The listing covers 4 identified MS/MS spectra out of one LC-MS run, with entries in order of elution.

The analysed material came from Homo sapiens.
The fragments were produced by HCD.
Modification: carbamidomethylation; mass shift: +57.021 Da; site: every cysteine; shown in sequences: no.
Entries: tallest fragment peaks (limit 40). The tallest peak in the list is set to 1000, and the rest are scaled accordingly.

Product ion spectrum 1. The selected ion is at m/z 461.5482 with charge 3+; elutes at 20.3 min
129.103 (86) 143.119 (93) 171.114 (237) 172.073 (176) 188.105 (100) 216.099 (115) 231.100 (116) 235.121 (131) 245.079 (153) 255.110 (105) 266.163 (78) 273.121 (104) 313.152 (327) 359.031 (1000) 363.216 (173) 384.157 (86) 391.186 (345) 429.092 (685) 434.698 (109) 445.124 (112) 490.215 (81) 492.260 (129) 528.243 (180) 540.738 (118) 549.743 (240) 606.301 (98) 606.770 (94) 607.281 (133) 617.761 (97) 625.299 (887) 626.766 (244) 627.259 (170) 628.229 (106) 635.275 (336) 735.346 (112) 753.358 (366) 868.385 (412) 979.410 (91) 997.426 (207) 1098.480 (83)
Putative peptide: IGNTEDGAPHKED [0.99]
Modified residues: none | Protein: (E3-independent) E2 ubiquitin-conjugating enzyme (UBE2O, Q9C0C9) | Species: Homo sapiens | Measured neutral mass: 1381.623 Da
Fragment assignments:
| m/z | ion |
|---|---|
| 391.186 | y3 |
| 528.243 | y4 |
| 625.299 | y5 |
| 313.152 | y5++ |
| 753.358 | y7 |
| 868.385 | y8 |
| 434.698 | y8++ |
| 997.426 | y9 |
| 1098.480 | y10 |
| 549.743 | y10++ |
| 606.770 | y11++ |
| 635.275 | y12++ |
| 171.114 | b2 |
| 245.079 | y2-H2O |
| 607.281 | y5-H2O |
| 735.346 | y7-H2O |
| 979.410 | y9-H2O |
| 490.215 | y9-H2O++ |
| 540.738 | y10-H2O++ |
| 626.766 | y12-NH3++ |
| 143.119 | a2 |
| 172.073 | internal GN |
| 188.105 | internal NT-CO |
| 216.099 | internal NT |
| 231.100 | internal TE |
| 235.121 | internal PH |
| 255.110 | internal GNT-H2O |
| 266.163 | internal HK |
| 273.121 | internal GNT |
| 363.216 | internal PHK |
| 492.260 | internal PHKE |

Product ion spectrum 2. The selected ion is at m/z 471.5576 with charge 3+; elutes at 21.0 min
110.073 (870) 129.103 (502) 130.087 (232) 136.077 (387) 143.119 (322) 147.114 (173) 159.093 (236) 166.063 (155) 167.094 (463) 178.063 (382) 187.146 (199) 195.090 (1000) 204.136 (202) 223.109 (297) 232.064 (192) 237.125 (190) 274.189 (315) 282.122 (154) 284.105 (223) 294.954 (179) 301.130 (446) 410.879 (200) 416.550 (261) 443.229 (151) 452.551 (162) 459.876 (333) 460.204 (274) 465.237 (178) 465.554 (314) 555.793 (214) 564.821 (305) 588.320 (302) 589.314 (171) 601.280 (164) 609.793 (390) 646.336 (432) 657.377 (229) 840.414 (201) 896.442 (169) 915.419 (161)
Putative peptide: GHSYQGHWQQGK [0.99]
Modified residues: none | Protein: Junctophilin-4 (JPH4, Q96JJ6) | Species: Homo sapiens | Measured neutral mass: 1411.651 Da
Fragment assignments:
| m/z | ion |
|---|---|
| 147.114 | y1 |
| 204.136 | y2 |
| 646.336 | y5 |
| 840.414 | y7 |
| 609.793 | y10++ |
| 452.551 | y11+++ |
| 195.090 | b2 |
| 282.122 | b3 |
| 129.103 | y1-H2O |
| 130.087 | y1-NH3 |
| 443.229 | y4-NH3 |
| 601.280 | y10-NH3++ |
| 167.094 | a2 |
| 465.554 | p-H2O+++ |
| 110.073 | imm. H |
| 136.077 | imm. Y |
| 159.093 | imm. W |

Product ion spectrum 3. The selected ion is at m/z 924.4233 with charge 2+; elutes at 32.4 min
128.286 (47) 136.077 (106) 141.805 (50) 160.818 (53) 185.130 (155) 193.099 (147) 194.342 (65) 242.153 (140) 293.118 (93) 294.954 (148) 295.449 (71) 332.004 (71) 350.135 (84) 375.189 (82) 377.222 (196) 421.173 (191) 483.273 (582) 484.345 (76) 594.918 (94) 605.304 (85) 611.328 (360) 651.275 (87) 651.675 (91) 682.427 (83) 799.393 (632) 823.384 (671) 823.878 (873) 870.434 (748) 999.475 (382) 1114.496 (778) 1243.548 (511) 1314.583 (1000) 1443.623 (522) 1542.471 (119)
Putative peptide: LAGYEAEDEAGMQGPGPR [0.99]
Modified residues: none | Protein: Junctophilin-4 (JPH4, Q96JJ6) | Species: Homo sapiens | Measured neutral mass: 1846.832 Da
Fragment assignments:
| m/z | ion |
|---|---|
| 483.273 | y5 |
| 611.328 | y6 |
| 799.393 | y8 |
| 870.434 | y9 |
| 999.475 | y10 |
| 1114.496 | y11 |
| 1243.548 | y12 |
| 1314.583 | y13 |
| 1443.623 | y14 |
| 185.130 | b2 |
| 242.153 | b3 |
| 605.304 | b6 |
| 293.118 | internal YE |
| 350.135 | internal GYE |
| 421.173 | internal AGYE |
| 136.077 | imm. Y |

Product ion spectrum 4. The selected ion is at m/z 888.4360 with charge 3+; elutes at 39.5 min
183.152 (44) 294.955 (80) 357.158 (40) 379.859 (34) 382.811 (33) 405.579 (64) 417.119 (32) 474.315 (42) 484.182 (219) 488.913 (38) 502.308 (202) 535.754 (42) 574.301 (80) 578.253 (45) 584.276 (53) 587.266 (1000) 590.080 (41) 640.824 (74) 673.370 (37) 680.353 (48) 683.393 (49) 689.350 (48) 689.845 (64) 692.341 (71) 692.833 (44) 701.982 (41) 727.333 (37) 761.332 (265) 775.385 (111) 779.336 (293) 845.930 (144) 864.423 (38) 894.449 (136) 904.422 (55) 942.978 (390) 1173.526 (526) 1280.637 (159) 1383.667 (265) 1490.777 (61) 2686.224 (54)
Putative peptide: SGHSDPPTPPPPLPLPGDEGGSPASGSR [0.90]
Modified residues: none | Protein: Junctophilin-4 (JPH4, Q96JJ6) | Species: Homo sapiens | Measured neutral mass: 2662.286 Da
Fragment assignments:
| m/z | ion |
|---|---|
| 574.301 | y6 |
| 775.385 | y9 |
| 904.422 | y10 |
| 1173.526 | y13 |
| 587.266 | y13++ |
| 1383.667 | y15 |
| 692.341 | y15++ |
| 845.930 | y18++ |
| 894.449 | y19++ |
| 942.978 | y20++ |
| 484.182 | b5 |
| 779.336 | b8 |
| 535.754 | b11++ |
| 584.276 | b12++ |
| 1280.637 | b13 |
| 640.824 | b13++ |
| 689.350 | b14++ |
| 1490.777 | b15 |
| 578.253 | y13-H2O++ |
| 761.332 | b8-H2O |
| 680.353 | b14-H2O++ |
| 502.308 | internal PPPPL |